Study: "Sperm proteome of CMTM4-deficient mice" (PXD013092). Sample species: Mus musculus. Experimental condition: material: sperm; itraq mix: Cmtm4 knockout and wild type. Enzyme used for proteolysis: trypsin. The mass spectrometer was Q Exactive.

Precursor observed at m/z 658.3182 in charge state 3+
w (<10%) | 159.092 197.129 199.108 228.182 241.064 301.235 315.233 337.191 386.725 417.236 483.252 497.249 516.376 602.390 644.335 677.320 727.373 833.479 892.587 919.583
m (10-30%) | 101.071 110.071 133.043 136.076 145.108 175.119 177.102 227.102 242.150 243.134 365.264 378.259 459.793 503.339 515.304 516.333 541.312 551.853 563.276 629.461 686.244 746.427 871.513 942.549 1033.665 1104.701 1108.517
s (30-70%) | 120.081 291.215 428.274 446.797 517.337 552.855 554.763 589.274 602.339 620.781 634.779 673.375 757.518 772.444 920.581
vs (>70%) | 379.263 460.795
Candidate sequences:
  (+144.10)-K(+144.10)EAESC(+57.02)DC(+57.02)LQGFQL [0.60]
Peak labels:
554.763: b7 2+
120.081: Imm-F
634.779: b8 2+
242.150: y2-H2O
243.134: y2-NH3
145.108: intact tag
1108.517: b7
101.071: Imm-Q
133.043: Imm-C(cam)
746.427: b4
497.249: b6 2+
417.236: b5 2+